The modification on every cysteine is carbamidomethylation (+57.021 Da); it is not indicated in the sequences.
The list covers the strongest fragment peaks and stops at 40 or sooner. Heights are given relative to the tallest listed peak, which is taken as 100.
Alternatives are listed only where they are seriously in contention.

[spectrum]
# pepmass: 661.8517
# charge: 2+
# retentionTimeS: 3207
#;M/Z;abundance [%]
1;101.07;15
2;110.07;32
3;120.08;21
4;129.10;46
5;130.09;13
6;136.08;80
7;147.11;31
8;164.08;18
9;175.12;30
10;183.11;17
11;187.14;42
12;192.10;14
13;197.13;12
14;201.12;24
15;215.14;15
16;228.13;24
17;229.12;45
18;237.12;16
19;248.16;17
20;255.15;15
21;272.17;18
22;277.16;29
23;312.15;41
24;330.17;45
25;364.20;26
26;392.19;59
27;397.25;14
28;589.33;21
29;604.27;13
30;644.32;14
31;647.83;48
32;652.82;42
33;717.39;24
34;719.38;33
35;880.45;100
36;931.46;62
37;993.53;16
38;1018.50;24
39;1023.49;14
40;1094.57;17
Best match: LN[+0.9840]TIYQNNLTK
Match confidence: very high
Other possibilities: nothing close
Formula: C58H95N15O20
Theoretical neutral mass: 1321.6878 Da
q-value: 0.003
Taxon: Mus musculus
Explained peaks:
- y1, 147.11
- y2, 248.16
- y5, 589.33
- y6, 717.39
- y7, 880.45
- y8, 993.53
- y9, 1094.57
- b2, 229.12
- b3, 330.17
- y1-H2O, 129.10
- y1-NH3, 130.09
- b3-H2O, 312.15
- a2, 201.12
- Imm-Q, 101.07
- Imm-Y, 136.08

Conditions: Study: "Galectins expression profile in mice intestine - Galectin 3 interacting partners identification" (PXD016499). Sample from Mus musculus. Sample details: strain: C57BL/6; material: jejunum enterocytes. The proteins had been digested by trypsin. Tandem mass spectra were obtained by HCD.